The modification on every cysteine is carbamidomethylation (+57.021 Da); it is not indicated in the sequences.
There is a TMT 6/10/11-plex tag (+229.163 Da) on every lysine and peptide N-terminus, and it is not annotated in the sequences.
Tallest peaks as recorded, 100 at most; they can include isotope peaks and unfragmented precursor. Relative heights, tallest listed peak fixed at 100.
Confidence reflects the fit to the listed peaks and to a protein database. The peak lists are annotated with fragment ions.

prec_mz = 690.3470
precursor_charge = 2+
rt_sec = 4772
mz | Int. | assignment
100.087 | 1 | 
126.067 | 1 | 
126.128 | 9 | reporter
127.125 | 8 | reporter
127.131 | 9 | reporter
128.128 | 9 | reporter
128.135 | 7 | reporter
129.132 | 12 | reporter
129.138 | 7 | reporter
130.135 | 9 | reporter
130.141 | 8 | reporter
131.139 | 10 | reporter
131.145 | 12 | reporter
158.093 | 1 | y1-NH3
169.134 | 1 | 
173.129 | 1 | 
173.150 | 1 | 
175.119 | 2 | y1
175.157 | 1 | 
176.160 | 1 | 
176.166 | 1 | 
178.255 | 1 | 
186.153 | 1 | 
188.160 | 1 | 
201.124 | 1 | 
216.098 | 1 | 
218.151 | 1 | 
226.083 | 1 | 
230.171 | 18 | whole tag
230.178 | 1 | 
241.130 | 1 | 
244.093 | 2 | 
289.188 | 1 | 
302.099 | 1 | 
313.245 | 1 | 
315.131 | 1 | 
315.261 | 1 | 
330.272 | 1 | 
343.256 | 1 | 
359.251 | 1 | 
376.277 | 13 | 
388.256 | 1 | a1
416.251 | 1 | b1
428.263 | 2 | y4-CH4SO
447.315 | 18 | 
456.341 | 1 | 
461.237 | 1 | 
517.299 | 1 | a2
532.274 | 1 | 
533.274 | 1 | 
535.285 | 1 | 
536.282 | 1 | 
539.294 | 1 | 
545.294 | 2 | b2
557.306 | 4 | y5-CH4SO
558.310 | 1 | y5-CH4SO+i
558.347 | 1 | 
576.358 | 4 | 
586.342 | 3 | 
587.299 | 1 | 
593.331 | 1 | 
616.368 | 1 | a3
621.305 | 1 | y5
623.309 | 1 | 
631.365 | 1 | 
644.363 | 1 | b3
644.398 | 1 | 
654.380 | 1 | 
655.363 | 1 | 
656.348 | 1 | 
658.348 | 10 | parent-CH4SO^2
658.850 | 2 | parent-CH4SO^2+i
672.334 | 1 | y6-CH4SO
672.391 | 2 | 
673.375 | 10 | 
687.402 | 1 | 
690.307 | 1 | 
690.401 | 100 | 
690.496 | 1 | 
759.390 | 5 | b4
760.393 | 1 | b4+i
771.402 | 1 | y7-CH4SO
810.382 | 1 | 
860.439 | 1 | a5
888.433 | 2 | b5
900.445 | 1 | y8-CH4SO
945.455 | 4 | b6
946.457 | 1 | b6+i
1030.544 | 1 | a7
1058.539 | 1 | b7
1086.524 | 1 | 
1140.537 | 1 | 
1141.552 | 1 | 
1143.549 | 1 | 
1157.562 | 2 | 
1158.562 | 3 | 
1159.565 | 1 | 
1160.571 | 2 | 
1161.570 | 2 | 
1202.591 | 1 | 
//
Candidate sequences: {"WEVDEGLM[Oxidation]R": 0.90}
Modified residues: oxidation on M8; Molecular formula: C57[13C]4H95N14[15N]O19S; Error: +2.9 ppm; Bond coverage: 8 of 8; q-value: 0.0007; Protein match: UDP-N-acetylglucosamine 1-carboxyvinyltransferase (murA, B8FT54); Protein positions: 83-91; Precursor neutral mass: 1378.679 Da; Order not fixed by the main ion series: none

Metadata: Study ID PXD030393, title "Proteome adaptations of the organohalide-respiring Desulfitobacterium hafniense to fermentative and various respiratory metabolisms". This one is from Desulfitobacterium hafniense DCB-2. Sample conditions: strain: DCB-2; material: cells; extract: OFF-Gel peptide fraction; fraction: 01. Enzyme: trypsin. The instrument was Orbitrap Fusion Lumos, and the fragmentation method was HCD.